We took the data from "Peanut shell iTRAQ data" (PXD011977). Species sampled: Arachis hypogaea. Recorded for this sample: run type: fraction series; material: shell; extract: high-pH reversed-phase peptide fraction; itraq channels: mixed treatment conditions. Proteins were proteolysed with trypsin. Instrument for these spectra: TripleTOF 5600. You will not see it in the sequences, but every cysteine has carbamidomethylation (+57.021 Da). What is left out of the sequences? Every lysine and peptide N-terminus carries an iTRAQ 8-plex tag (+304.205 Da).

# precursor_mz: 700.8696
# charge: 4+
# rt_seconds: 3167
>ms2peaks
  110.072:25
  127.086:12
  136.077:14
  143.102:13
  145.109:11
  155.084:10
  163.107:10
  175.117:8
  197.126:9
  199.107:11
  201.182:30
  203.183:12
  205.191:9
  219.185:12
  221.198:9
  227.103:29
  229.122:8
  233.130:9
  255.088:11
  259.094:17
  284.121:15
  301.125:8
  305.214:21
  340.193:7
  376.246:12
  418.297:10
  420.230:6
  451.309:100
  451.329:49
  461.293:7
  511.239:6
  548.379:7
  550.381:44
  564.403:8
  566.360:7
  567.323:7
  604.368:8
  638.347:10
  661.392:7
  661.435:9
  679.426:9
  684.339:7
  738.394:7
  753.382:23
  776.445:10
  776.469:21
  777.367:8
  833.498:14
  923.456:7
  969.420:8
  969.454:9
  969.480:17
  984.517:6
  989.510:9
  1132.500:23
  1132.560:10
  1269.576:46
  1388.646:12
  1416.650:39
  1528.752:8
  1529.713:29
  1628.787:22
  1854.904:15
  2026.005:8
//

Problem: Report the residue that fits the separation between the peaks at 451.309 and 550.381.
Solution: The distance between the peaks is 99.072, which fits the residue mass of valine (V), 99.068.

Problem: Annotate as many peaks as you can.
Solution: imm. H at 110.072, imm. Y at 136.077, GPE internal at 284.121, y1 at 451.309, y2 at 550.381, b2 at 638.347, y3 at 679.426, b3 at 753.382, y4 at 776.469, y5 at 833.498, b5 at 969.454, b6 at 1132.500, b7 at 1269.576, a8 at 1388.646, b8 at 1416.650, b9 at 1529.713, b10 at 1628.787, b12 at 1854.904

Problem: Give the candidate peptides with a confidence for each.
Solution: WFDTN[Deamidated]YHFIVPELGPEVK
Estimated confidence: very strong